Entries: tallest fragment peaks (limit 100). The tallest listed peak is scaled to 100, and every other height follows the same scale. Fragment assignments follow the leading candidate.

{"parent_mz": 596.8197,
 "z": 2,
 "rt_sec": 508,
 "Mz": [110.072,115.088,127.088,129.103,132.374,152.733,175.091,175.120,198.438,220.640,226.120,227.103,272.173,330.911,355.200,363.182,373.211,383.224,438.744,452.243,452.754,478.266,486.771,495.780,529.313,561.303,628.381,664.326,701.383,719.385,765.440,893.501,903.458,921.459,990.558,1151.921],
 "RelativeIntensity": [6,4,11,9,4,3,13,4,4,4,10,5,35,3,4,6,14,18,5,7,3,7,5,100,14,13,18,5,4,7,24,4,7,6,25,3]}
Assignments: y1 (175.120); y2 (272.173); y4 (529.313); y5 (628.381); y6 (765.440); y6++ (383.224); y7 (893.501); y8 (990.558); y8++ (495.780); y9++ (561.303); b6 (664.326); b8 (921.459); y7-NH3++ (438.744); y8-H2O++ (486.771); b8-H2O (903.458); a2 (175.091); int(PQ) (226.120); int(EP) (227.103); int(KEP) (355.200); int(PQH) (363.182); int(PQHVKE) (719.385); immonium H (110.072)
Top candidate: AMPQHVKEPR
Conf.: 0.99
Lower-ranked matches: none
Mods: none
Molecular formula: C51H85N17O14S
Calculated mass: 1191.6183 Da
Precursor mass error: +5.5 ppm
Explained intensity: 81%
Cleavages seen: 8 of 9
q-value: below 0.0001
Neutral mass: 1191.625 Da
Order not shown by the fragments: K7-E8

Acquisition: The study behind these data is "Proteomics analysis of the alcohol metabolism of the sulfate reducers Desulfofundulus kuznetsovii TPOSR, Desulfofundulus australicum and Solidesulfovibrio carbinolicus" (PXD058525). Digestion of the proteins employed trypsin. The instrument in this experiment was Orbitrap Exploris 480; ions were fragmented by HCD.